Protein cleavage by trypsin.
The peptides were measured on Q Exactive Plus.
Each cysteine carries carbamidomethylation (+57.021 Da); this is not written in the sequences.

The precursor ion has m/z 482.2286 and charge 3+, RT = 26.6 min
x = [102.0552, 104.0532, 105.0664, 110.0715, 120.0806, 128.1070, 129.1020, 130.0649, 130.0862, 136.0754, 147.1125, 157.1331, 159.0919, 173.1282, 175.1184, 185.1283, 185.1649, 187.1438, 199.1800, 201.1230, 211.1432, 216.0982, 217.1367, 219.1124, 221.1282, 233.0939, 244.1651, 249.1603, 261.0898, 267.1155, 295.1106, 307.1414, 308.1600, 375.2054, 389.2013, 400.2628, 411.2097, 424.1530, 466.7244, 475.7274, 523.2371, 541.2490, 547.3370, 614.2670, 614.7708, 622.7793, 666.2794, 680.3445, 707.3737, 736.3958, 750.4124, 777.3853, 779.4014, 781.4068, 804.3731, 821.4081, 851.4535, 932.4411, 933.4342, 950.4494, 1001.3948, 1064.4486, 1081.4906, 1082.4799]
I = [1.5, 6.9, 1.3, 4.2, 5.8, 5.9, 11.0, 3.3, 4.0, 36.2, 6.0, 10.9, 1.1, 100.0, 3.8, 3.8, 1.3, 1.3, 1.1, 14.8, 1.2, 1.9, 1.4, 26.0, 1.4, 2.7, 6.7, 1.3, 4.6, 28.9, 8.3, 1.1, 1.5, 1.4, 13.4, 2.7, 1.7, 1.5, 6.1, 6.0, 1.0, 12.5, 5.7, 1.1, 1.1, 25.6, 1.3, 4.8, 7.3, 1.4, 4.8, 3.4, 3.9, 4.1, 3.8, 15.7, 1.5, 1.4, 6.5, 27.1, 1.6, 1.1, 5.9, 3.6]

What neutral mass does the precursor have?
Neutral mass = 3 × (m/z − 1.00728) = 1443.664 Da.

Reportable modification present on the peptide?
No modification to report.

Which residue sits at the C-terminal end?
Lysine (K)

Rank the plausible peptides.
1. SIYMENCFRPK | high, 99%

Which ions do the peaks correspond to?
102.0552 [imm E] | 104.0532 [imm M] | 120.0806 [imm F] | 129.1020 [y1-H2O] | 130.0862 [y1-NH3] | 136.0754 [imm Y] | 147.1125 [y1] | 173.1282 [a2] | 201.1230 [b2] | 233.0939 [int. ME-CO] | 244.1651 [y2] | 261.0898 [int. ME] | 267.1155 [int. YM-CO] | 295.1106 [int. YM] | 400.2628 [y3] | 411.2097 [y6++] | 424.1530 [int. YME] | 466.7244 [y7-H2O++] | 475.7274 [y7++] | 541.2490 [y8++] | 547.3370 [y4] | 614.2670 [y9-NH3++] | 614.7708 [y9-NH3++ iso1] | 622.7793 [y9++] | 804.3731 [y6-NH3] | 821.4081 [y6] | 932.4411 [y7-H2O] | 950.4494 [y7] | 1081.4906 [y8]

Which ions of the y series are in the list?
y1, y2, y3, y4, y6, y7, y8 and y9.

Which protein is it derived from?
Ero1-like protein (NEZAVI_LOCUS1069, A0A9P0H270), residues 208 to 218.

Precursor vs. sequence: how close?
The m/z should be 482.2286 in theory, so the error is +0.1 ppm.